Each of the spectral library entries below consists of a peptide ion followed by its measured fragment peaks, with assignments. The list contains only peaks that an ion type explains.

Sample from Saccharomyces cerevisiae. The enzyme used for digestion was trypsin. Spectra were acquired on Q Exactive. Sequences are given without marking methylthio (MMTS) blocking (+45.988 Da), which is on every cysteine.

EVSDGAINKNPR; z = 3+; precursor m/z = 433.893
102.055=0.28 <a1>
112.087=0.09 <immonium R-NH3>
158.092=0.07 <y1-NH3>
175.118=0.46 <y1>
201.123=0.75 <a2>
211.107=0.25 <b2-H2O>
244.093=0.07 <int(DGA)>
260.088=0.32 <int(SDG)>
272.171=0.35 <y2>
314.679=0.09 <y5++>
331.125=0.37 <int(SDGA)>
371.221=0.10 <y6++>
386.215=0.37 <y3>
406.736=0.06 <y7++>
492.764=0.34 <y9++>
514.312=0.30 <y4>
527.271=0.17 <y10-H2O++>
536.279=0.59 <y10++>
611.324=0.10 <y5-NH3>
628.351=1.00 <y5>
741.436=0.50 <y6>
768.350=0.17 <b8-H2O>
869.487=0.19 <y8>
Conf.: 0.99

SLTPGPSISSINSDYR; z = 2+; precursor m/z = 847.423
136.076=0.07 <immonium Y>
155.081=0.13 <int(PG)>
173.128=0.43 <a2>
175.118=0.08 <y1>
201.123=0.59 <b2>
302.172=0.21 <b3>
321.155=0.23 <y2-NH3>
338.181=1.00 <y2>
452.251=0.11 <int(PGPSI)>
619.797=0.08 <y11++>
648.311=0.12 <y12++>
654.284=0.26 <y5>
696.837=0.73 <y13++>
747.363=0.12 <y14++>
854.402=0.40 <y7>
941.425=0.97 <y8>
1054.515=0.20 <y9>
1141.544=0.12 <y10>
1238.600=0.29 <y11>
1295.620=0.37 <y12>
1392.675=0.62 <y13>
Conf.: 0.99

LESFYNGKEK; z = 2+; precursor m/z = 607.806
84.045=0.14 <immonium E-H2O>
84.081=0.12 <immonium K-NH3>
86.097=1.00 <immonium L/I>
87.056=0.02 <immonium N>
102.055=0.16 <immonium E>
120.081=0.21 <immonium F>
129.102=0.21 <y1-H2O>
130.087=0.03 <y1-NH3>
136.076=0.10 <immonium Y>
147.113=0.14 <y1>
215.139=0.65 <a2>
243.133=0.43 <b2>
312.157=0.08 <b3-H2O>
330.166=0.11 <b3>
720.358=0.02 <y6-H2O>
721.359=0.05 <y6-NH3>
738.374=0.06 <y6>
885.436=0.07 <y7>
972.479=0.25 <y8>
1101.509=0.06 <y9>
Conf.: 0.98

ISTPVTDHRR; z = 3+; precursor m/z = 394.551
86.097=1.00 <immonium L/I>
88.040=0.07 <immonium D>
110.071=0.15 <immonium H>
112.087=0.04 <immonium R-NH3>
158.092=0.02 <y1-NH3>
173.128=0.16 <a2>
175.119=0.21 <y1>
183.112=0.06 <b2-H2O>
201.123=0.07 <b2>
234.643=0.20 <y3++>
284.160=0.02 <b3-H2O>
354.139=0.02 <int(TDH)>
413.201=0.06 <int(PVTD)>
431.736=0.05 <y7-H2O++>
432.231=0.02 <y7-NH3++>
440.740=0.21 <y7++>
468.280=0.07 <y3>
491.264=0.07 <y8++>
525.772=0.08 <y9-H2O++>
534.781=0.12 <y9++>
667.329=0.02 <y5-NH3>
Conf.: 0.99

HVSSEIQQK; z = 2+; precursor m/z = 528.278
84.045=0.10 <immonium E-H2O>
84.081=0.40 <immonium K-NH3>
86.097=0.25 <immonium L/I>
101.071=0.11 <immonium Q>
110.071=0.92 <immonium H>
129.102=0.70 <y1-H2O>
130.086=0.13 <y1-NH3>
147.112=0.13 <y1>
209.139=1.00 <a2>
237.134=0.66 <b2>
257.160=0.08 <y2-H2O>
258.145=0.09 <y2-NH3>
386.202=0.09 <y3-NH3>
403.230=0.08 <y3>
417.194=0.07 <int(SSEI)>
540.242=0.10 <b5>
653.327=0.07 <b6>
819.417=0.47 <y7>
Conf.: 0.99

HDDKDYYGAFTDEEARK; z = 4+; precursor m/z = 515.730
147.112=0.79 <y1>
187.629=0.12 <y3++>
253.092=0.46 <b2>
306.125=0.17 <b5++>
307.665=0.62 <y5-H2O++>
368.119=0.14 <b3>
374.249=0.66 <y3>
455.188=0.63 <int(YYGA)>
489.238=0.70 <y8-H2O++>
498.242=0.16 <y8++>
498.746=0.19 <y8++ iso1>
503.292=1.00 <y4>
511.221=0.19 <parent-H2O++++>
562.269=0.17 <y10++>
593.232=0.23 <b5-H2O>
611.243=0.22 <b5>
614.321=0.55 <y5-H2O>
632.336=0.76 <y5>
747.359=0.92 <y6>
848.412=0.76 <y7>
995.476=0.22 <y8>
1065.429=0.19 <b9>
Conf.: 0.99